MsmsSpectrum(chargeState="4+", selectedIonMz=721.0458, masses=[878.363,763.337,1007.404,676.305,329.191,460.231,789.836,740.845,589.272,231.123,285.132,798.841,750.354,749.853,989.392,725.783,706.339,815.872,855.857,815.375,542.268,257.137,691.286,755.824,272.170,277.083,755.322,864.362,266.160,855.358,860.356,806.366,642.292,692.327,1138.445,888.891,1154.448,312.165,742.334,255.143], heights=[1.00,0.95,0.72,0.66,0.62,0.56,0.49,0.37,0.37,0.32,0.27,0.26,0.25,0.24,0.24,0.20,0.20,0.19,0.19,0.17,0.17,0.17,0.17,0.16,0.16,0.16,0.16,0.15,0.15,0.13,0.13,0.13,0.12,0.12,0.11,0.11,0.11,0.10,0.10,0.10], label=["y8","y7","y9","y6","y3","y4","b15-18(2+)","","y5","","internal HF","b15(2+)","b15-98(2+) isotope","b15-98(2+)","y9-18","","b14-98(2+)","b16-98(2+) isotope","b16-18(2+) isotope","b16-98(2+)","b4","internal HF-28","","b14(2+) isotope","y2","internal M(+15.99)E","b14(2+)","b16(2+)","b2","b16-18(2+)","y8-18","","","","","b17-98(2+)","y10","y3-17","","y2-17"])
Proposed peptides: {"KHFEST(+79.97)GRASAEGASMM(+15.99)EDSSEMGPR": 0.80, "KHFESTGRAS(+79.97)AEGASM(+15.99)MEDSSEMGPR": 0.05, "KHFES(+79.97)TGRASAEGASM(+15.99)MEDSSEMGPR": 0.05}
Observed mass: 2880.154 Da

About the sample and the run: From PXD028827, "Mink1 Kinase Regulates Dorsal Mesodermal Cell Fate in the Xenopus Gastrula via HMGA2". Material from Xenopus tropicalis was analysed. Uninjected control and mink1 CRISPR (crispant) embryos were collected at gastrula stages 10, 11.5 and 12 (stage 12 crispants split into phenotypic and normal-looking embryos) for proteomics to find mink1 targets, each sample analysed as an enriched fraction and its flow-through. Sample details: material: whole embryo lysate, soluble fraction; genotype: wild type; treatment: uninjected control; time: stage 11.5. For these measurements the instrument was LTQ Orbitrap Elite.